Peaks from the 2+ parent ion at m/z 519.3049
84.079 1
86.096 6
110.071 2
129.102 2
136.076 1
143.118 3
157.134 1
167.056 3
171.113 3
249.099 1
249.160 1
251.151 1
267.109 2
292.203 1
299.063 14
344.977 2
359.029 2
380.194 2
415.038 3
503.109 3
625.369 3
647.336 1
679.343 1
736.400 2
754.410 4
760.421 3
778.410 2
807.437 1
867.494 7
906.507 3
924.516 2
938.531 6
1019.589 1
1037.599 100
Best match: VAIEHLDKI, 0.98
Modifications: none | Mass error: +3.4 ppm | Matched intensity: 74% | Bonds covered: 6 of 8 | From protein: T-complex protein 1 subunit epsilon (CCT5, P48643) | Position in protein: 143-151 | Observed mass: 1036.595 Da
Fragment annotation:
84.079 1 ?
86.096 6 immonium L/I
110.071 2 immonium H
129.102 2 ?
136.076 1 ?
143.118 3 a2
157.134 1 ?
167.056 3 ?
171.113 3 b2
249.099 1 ?
249.160 1 ?
251.151 1 ?
267.109 2 ?
292.203 1 ?
299.063 14 ?
344.977 2 ?
359.029 2 ?
380.194 2 int. IEH
415.038 3 ?
503.109 3 ?
625.369 3 y5
647.336 1 ?
679.343 1 ?
736.400 2 y6-H2O
754.410 4 y6
760.421 3 ?
778.410 2 b7
807.437 1 ?
867.494 7 y7
906.507 3 b8
924.516 2 ?
938.531 6 y8
1019.589 1 ?
1037.599 100 precursor

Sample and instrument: Species sampled: Homo sapiens. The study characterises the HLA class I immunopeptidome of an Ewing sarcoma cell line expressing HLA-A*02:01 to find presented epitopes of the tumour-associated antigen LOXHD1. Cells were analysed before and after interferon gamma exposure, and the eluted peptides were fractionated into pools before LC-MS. Undigested sample; no protease applied. Source instrument: Orbitrap Fusion.